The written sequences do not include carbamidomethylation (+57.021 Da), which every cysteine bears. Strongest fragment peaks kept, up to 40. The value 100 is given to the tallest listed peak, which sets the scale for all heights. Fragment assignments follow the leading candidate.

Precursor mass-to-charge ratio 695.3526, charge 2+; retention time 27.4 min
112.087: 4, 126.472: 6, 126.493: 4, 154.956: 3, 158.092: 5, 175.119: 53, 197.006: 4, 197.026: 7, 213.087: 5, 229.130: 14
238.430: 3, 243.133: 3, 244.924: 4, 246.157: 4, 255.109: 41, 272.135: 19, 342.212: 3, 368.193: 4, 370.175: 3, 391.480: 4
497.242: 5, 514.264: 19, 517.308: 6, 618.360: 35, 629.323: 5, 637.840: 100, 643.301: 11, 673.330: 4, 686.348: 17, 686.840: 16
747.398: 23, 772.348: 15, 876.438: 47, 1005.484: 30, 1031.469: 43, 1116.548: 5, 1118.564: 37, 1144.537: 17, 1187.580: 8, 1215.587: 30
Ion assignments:
| m/z | ion |
|---|---|
| 175.119 | y1 +R |
| 246.157 | y2 +A |
| 517.308 | y5 +SAL |
| 618.360 | y6 +T |
| 747.398 | y7 +E |
| 876.438 | y8 +E |
| 1005.484 | y9 +E |
| 1118.564 | y10 +I |
| 637.840 | y11^2+ +R |
| 272.135 | b2 +DR |
| 514.264 | b4 +IE |
| 643.301 | b5 +E |
| 772.348 | b6 +E |
| 1031.469 | b9 +TSA |
| 1144.537 | b10 +L |
| 1215.587 | b11 +A |
| 158.092 | y1-NH3 |
| 229.130 | y2-NH3 |
| 342.212 | y3-NH3 |
| 629.323 | y11-NH3^2+ |
| 255.109 | b2-NH3 |
| 368.193 | b3-NH3 |
| 497.242 | b4-NH3 |
| 1116.548 | a10 |
| 686.348 | precursor-H2O^2+ |
| 686.840 | precursor-NH3^2+ |
| 243.133 | internal IE |
| 112.087 | imm R-NH3 |
Assignment: DRIEEETSALAR, 99%
Modifications: none
Elemental formula: C56H96N18O23
Monoisotopic mass: 1388.6896 Da
Precursor mass error: +0.8 ppm
Protein: GRIP domain-containing protein (SMACR_06837, A0A8S8ZL06)
Taxon: Sordaria macrospora
Observed mass: 1388.691 Da

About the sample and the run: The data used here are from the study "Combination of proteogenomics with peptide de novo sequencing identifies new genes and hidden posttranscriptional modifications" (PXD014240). Species of origin: Sordaria macrospora. Recorded for this sample: strain: R19027 (wild type); genotype: wild type; genome: PRJNA391581; material: mycelium; time: 7 days; medium: BMM liquid medium; method: trypsin digestion, pH 8. The proteins underwent trypsin digestion.